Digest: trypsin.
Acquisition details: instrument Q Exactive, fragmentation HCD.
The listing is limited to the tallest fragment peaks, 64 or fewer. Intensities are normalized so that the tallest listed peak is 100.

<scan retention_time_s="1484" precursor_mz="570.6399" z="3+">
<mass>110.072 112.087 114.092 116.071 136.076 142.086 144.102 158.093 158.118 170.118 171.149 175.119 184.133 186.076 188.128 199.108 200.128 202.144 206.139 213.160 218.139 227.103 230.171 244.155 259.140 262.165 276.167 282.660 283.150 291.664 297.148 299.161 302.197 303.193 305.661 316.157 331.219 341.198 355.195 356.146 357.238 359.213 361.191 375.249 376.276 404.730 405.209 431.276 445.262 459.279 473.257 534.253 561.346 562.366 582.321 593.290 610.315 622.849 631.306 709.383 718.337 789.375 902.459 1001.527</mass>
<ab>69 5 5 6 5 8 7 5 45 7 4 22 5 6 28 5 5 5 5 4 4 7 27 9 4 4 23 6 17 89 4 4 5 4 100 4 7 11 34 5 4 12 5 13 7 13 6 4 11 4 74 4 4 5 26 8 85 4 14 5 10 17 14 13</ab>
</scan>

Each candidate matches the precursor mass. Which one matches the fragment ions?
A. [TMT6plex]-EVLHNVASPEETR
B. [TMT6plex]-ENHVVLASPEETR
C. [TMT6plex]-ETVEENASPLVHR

B, [TMT6plex]-ENHVVLASPEETR. Matched ions (b and y): 9 for A, 17 for B and 2 for C.

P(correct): 0.99
Identified fragments: 110.07 is imm. H, 112.09 is imm. R-NH3, 158.09 is y1-NH3+, 175.12 is y1+, 199.11 is internal-PE-CO, 213.16 is internal-VL, 227.10 is internal-PE, 230.17 is cleaved tag, 259.14 is y2-NH3+, 276.17 is y2+, 297.15 is b3-NH3++, 305.66 is b3++, 316.16 is y5++, 331.22 is a1+, 355.20 is b4++, 356.15 is internal-PEE, 359.21 is b1+, 404.73 is b5++, 405.21 is y3+, 445.26 is a2+, 473.26 is b2+, 534.25 is y4+, 582.32 is a3+, 593.29 is b3-NH3+, 610.32 is b3+, 631.31 is y5+, 709.38 is b4+, 718.34 is y6+, 789.38 is y7+, 902.46 is y8+, 1001.53 is y9+